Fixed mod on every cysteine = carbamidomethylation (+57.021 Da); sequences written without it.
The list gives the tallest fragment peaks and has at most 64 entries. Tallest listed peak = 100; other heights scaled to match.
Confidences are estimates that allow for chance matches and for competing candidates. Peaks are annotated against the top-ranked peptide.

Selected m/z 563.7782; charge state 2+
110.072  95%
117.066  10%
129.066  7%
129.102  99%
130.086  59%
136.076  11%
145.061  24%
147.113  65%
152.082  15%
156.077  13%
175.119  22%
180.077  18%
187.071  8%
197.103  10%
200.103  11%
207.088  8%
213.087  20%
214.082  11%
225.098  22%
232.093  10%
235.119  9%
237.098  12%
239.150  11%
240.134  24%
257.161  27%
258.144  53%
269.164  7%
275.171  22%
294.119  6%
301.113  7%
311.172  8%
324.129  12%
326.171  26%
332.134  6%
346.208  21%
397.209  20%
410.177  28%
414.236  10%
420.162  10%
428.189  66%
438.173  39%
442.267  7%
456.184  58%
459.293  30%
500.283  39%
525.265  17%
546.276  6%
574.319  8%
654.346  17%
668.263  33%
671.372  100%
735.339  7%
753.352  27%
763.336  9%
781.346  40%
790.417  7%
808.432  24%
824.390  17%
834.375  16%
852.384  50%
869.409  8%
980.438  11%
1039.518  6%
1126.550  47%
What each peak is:
147.113: y1
275.171: y2
346.208: y3
459.293: y4
574.319: y5
671.372: y6
808.432: y7
1039.518: y10
145.061: b2
232.093: b3
456.184: b5
668.263: b7
781.346: b8
852.384: b9
980.438: b10
129.102: y1-H2O
130.086: y1-NH3
257.161: y2-H2O
258.144: y2-NH3
442.267: y4-NH3
654.346: y6-NH3
790.417: y7-H2O
214.082: b3-H2O
301.113: b4-H2O
438.173: b5-H2O
763.336: b8-H2O
834.375: b9-H2O
117.066: a2
428.189: a5
753.352: a8
824.390: a9
1126.550: precursor
197.103: internal SH-CO
200.103: internal AQ
207.088: internal SH-H2O
213.087: internal PD
225.098: internal SH
235.119: internal HP
326.171: internal PDL
397.209: internal PDLA
525.265: internal PDLAQ
110.072: imm(H)
Best match: SGSSHPDLAQK (prob. 0.99)
PTMs: none
Chemical formula: C46H75N15O18
Precursor error: +0.4 ppm
Backbone bonds with an ion: 10 of 10
Neutral mass: 1125.542 Da

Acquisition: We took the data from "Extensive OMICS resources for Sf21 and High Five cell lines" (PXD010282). Species in the dataset: Spodoptera frugiperda and Trichoplusia ni. The sample: strain: Sf21; material: cells; extract: tryptic peptides, high pH reversed-phase prefractionated; method: MaxQuant Andromeda peak list, HCD FTMS. Cleavage enzyme: trypsin. Multiply charged fragments may be listed at their singly charged m/z, since the data were charge-deconvoluted.